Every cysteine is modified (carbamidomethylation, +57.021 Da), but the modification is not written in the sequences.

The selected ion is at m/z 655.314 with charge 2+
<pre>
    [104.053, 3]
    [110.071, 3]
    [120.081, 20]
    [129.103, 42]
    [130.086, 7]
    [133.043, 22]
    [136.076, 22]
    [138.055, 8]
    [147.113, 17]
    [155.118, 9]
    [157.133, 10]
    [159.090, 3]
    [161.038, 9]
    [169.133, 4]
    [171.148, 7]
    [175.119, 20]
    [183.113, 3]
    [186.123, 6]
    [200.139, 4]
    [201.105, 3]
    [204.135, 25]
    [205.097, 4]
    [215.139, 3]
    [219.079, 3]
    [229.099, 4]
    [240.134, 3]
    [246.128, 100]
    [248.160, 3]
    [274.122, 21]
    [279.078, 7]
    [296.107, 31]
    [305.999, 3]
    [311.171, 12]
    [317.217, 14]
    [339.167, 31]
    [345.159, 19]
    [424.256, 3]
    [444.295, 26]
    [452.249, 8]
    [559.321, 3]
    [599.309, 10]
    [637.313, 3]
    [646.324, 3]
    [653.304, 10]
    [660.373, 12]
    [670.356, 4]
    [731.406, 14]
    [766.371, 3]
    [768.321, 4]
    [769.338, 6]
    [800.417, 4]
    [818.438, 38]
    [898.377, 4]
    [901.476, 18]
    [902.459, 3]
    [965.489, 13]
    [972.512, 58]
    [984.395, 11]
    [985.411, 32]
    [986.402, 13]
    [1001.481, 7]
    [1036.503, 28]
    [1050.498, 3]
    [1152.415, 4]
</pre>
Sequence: CIAM(+15.99)SATDGLVR - high
PTMs: oxidation on M4; Elemental formula: C52H92N16O19S2; Explained intensity: 45%; Cleavages seen: 8 of 11; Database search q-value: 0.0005; Precursor neutral mass: 1308.613 Da; Stretches of unproven order: C1-I2, G9-V11
Interpreted peaks:
a2 246.13
y10-CH4SO 972.51
y8 818.44
y10 1036.50
y4 444.30
a1 133.04
b2 274.12
y1 175.12
b3 345.16
y9-CH4SO 901.48
y7 731.41
y6 660.37
imm(M) 104.05
y5 559.32

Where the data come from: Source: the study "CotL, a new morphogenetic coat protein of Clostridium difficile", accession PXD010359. Organism of origin: Clostridioides difficile 630. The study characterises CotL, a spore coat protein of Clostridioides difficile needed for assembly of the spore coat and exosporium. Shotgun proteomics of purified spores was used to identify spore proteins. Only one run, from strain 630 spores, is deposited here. Conditions of this sample: strain: 630; material: spores; extract: total spore proteins, urea 8 M. Protease for the digest: trypsin. The instrument was Q Exactive HF, and the fragmentation method was HCD.